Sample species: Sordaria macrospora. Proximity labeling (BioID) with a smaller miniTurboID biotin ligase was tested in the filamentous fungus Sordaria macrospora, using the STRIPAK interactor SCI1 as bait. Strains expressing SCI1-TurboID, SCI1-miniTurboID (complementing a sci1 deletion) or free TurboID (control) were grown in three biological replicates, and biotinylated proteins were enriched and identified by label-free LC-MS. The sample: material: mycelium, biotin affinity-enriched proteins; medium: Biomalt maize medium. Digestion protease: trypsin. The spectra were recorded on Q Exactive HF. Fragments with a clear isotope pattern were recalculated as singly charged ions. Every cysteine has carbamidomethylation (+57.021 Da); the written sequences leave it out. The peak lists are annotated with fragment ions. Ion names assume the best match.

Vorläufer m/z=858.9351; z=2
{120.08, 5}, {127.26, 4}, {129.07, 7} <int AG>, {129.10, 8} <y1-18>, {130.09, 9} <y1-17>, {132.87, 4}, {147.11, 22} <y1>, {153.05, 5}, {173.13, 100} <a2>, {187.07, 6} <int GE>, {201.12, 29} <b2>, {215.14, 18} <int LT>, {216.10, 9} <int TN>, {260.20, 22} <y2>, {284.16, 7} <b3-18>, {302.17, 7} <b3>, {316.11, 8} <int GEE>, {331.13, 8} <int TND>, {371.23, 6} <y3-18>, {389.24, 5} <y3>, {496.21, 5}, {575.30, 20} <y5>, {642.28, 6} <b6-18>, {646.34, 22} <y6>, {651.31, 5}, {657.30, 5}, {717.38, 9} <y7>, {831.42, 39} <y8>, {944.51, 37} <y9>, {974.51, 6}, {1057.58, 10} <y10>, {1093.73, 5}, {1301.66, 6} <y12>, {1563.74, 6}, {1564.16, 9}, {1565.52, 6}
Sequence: SLTNDELLNAAGEELK [firm]
PTMs: none
Formula: C72H121N19O29
Monoisotopic mass: 1715.8578 Da
Precursor error: -1.2 ppm
Protein match: Uncharacterized protein (SMACR_05559, A0A8S8ZTV1)
Observed mass: 1715.856 Da
Termini: one end was not made by the enzyme
Order taken from the database: S1-L2, D5-E6, G12-E13